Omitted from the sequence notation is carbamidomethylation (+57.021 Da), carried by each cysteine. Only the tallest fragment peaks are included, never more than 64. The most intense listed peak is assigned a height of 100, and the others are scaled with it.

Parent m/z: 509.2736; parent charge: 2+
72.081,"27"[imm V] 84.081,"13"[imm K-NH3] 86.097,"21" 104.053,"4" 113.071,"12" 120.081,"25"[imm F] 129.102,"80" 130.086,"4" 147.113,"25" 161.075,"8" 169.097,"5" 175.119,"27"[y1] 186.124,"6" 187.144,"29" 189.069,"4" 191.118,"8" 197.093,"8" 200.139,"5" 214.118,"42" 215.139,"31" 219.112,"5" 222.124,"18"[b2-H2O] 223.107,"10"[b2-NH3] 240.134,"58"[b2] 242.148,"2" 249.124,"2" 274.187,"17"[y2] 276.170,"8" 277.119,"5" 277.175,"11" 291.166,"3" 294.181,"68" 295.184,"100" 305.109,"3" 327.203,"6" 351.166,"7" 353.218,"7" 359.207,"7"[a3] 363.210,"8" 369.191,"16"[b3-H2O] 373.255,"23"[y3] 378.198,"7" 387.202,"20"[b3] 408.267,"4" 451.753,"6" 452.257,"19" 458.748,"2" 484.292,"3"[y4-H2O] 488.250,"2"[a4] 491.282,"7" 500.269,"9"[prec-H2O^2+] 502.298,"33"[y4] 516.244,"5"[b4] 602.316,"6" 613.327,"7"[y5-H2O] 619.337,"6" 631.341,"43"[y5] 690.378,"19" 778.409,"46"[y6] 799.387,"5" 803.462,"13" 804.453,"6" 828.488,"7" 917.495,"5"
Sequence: [Gln->pyro-Glu]-QKFEEVVR - 99%
Theoretical neutral mass: 1016.5291 Da | Precursor mass error: +3.5 ppm | Backbone bonds with an ion: 6 of 7 | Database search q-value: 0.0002 | From protein: Uncharacterized protein (PSYICH_LOCUS12801, A0A9P0CYG8) | Species: Psylliodes chrysocephalus | Observed mass: 1016.533 Da | Residues whose order the peaks leave open: Q1-K2

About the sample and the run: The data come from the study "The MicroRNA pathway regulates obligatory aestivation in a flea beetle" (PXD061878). Sample from Psylliodes chrysocephalus. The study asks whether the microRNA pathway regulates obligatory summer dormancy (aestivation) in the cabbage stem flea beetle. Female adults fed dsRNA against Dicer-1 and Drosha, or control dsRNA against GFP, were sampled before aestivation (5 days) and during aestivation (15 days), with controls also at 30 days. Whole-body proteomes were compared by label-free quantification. Sample details: material: whole body, adult females (pool of 4). Digested with trypsin. The instrument was Q Exactive, and the fragmentation method was HCD.